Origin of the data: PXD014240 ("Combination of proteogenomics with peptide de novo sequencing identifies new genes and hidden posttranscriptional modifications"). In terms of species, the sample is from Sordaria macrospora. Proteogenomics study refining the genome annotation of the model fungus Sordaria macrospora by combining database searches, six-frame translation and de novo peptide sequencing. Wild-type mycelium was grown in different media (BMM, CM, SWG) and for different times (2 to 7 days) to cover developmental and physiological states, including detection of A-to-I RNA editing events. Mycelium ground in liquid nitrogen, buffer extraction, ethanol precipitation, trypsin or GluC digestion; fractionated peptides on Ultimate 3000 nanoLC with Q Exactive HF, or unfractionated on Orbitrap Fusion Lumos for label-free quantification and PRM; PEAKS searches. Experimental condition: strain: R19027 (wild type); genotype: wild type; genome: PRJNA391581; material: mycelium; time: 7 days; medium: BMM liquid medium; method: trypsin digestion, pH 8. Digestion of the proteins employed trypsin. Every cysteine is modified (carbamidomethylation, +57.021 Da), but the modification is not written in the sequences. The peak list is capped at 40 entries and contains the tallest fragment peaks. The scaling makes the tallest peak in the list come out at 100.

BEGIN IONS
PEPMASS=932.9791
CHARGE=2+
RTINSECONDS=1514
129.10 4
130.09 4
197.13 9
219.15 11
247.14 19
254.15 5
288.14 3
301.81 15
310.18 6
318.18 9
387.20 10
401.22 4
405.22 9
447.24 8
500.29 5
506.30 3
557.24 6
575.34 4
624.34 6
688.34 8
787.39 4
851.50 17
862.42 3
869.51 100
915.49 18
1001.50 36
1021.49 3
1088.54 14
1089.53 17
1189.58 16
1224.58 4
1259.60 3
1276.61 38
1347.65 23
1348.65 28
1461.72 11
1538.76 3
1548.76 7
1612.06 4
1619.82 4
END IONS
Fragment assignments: y2 +YK 310.18, y3 +H 447.24, y4 +K 575.34, y8 1001.50, y9 +S 1088.54, y10 +T 1189.58, y11 +S 1276.61, y12 +A 1347.65, b2 +VF 247.14, b3 +A 318.18, b4 +S 405.22, y1-H2O 129.10, y1-NH3 130.09, y11-NH3 1259.60, b4-H2O 387.20, b5-H2O 500.29, b15-NH3 1538.76, a2 219.15, y12 isotope 1348.65
Matches:
1. VFASLASTSPEAEKHYK | 99%
PTMs: none
Elemental formula: C84H129N21O27
Calculated monoisotopic mass: 1863.9367 Da
Intensity explained: 50%
Protein: Dipeptidyl peptidase 3 (SMACR_04358, A0A8S9A2N1)
Taxon: Sordaria macrospora
Precursor neutral mass: 1863.944 Da
Stretches of unproven order: V1-F2, P10-E13, Y16-K17